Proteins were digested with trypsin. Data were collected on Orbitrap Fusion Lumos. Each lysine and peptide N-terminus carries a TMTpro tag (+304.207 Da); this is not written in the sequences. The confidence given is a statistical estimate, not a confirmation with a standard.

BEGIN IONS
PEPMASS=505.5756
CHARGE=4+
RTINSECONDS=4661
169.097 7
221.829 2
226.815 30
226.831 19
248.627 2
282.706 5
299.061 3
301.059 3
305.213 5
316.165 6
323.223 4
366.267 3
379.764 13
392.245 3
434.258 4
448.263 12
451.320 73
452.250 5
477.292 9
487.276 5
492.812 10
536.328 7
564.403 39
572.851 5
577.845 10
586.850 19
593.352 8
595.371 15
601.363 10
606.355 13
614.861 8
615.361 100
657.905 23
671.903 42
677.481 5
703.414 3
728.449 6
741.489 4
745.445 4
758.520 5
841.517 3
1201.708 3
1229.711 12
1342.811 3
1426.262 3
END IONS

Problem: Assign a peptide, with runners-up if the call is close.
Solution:
* RLAIPESTGLLIK (firm, 99%)

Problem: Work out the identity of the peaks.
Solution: 282.706 y2++; 305.213 tag ion; 323.223 b3++; 379.764 b4++; 451.320 y1; 492.812 b6++; 536.328 b7++; 564.403 y2; 577.845 b8-H2O++; 586.850 b8++; 606.355 b9-H2O++; 615.361 b9++; 671.903 b10++; 677.481 y3; 728.449 b11++; 741.489 b4-NH3; 758.520 b4; 1229.711 b9; 1342.811 b10

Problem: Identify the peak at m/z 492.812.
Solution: m/z 492.812: b6++, the first 6 residues (RLAIPE), charge 2+.

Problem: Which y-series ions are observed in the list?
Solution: y1, y2 and y3.